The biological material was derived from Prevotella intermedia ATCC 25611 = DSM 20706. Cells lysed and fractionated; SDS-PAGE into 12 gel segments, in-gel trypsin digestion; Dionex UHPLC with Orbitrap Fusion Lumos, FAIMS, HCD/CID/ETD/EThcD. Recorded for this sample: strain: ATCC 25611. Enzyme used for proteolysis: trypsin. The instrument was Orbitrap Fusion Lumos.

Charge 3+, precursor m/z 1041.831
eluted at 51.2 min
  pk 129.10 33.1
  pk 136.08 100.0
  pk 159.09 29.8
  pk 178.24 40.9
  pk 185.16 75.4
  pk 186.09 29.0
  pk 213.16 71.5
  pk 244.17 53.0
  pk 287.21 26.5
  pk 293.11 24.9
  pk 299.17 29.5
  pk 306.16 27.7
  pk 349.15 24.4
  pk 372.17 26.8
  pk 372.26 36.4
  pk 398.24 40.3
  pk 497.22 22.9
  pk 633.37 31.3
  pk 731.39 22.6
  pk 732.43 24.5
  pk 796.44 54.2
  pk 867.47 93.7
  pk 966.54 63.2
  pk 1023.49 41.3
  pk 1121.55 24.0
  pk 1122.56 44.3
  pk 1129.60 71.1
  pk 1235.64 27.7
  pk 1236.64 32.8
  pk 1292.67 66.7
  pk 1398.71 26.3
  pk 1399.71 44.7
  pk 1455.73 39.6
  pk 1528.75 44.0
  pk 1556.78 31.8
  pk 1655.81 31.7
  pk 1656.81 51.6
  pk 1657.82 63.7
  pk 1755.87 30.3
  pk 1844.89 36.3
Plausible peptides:
#1 VLGQWFYEEQGETTYYYVAYNFKPK (prob. 0.99)
Molecular formula: C151H203N31O42; Intensity explained: 70%; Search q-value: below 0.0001; Order not fixed by the main ion series: V1-L2, G3-Q4, W5-F6, Y7-E8, E9-E12, N21-F22, P24-K25
Peaks accounted for: 129.10 = y1-H2O, 136.08 = imm(Y), 159.09 = imm(W), 185.16 = a2, 186.09 = int GQ, 213.16 = b2, 244.17 = y2, 293.11 = int YE, 299.17 = int LGQ, 349.15 = int AYN, 372.17 = int GQW, 372.26 = y3, 398.24 = b4, 497.22 = int WFY, 633.37 = y5, 731.39 = b6, 796.44 = y6, 867.47 = y7, 966.54 = y8, 1023.49 = b8, 1129.60 = y9, 1292.67 = y10, 1455.73 = y11, 1556.78 = y12, 1657.82 = y13